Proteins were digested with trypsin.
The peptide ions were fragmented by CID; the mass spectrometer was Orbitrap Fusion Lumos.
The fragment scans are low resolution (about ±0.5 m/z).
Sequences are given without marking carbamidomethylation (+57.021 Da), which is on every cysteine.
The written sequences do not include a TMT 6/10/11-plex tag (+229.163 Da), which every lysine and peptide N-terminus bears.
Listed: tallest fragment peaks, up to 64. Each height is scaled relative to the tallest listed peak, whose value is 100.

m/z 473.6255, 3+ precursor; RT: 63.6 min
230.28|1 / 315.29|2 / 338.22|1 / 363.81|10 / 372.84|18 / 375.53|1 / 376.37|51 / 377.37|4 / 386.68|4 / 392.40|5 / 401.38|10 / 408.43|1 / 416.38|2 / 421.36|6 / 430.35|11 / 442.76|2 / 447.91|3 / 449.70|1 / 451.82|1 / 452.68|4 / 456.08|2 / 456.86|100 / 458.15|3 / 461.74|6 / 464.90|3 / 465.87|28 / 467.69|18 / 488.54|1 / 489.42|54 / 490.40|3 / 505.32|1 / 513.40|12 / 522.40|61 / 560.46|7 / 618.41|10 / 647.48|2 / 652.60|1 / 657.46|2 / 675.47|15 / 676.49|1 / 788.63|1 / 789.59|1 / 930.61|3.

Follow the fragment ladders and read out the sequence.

Neutral mass 1417.855 Da (precursor m/z 473.6255, 3+).

Series: y; read from: C-terminus; start: water plus a proton (19.018):
y1 376.37: +357.35 = K(+229.16)
y2 489.42: +113.05 = L/I
y3 560.46: +71.04 = A
y4 647.48: +87.02 = S
From the final y ion to the full peptide (MH+): 771.38 = a gap (residues unknown)

The b-ion series, read from the N-terminus, with a start of 1.007 (one proton):
b? 618.41: +617.40 = a gap (residues unknown)
b? 675.47: +57.06 = G
b? 930.61: +255.14 = tentatively R + V, order unknown
Mass difference, last b ion to MH+ minus H2O: 470.24 = tentatively K(+229.16) + L/I, order unknown

Across the two ladders, b 675.47 to the complement of y 647.48: 96.92 = P

Combined: <617.40>GPSALK. These steps give only the mass of each gap. Each L may be isoleucine.

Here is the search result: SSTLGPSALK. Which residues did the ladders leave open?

(+229.16)-SSTL weighs 617.359, for the gap of 617.40.
Calculated mass 1417.855 Da; observed 1417.855 Da.

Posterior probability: 0.99
Peak labels: 363.81 (y5-H2O 2+), 372.84 (y5 2+), 376.37 (y1), 377.37 (y1 isotope), 386.68 (b6 2+), 392.40 (y6-H2O 2+), 401.38 (y6 2+), 421.36 (b7-H2O 2+), 430.35 (b7 2+), 456.86 (b8-H2O 2+), 458.15 (y7 2+), 465.87 (b8 2+), 467.69 (precursor-H2O 3+), 489.42 (y2), 490.40 (y2 isotope), 513.40 (b9-H2O 2+), 522.40 (b9 2+), 560.46 (y3), 618.41 (b4), 647.48 (y4), 675.47 (b5), 676.49 (b5 isotope), 930.61 (b8)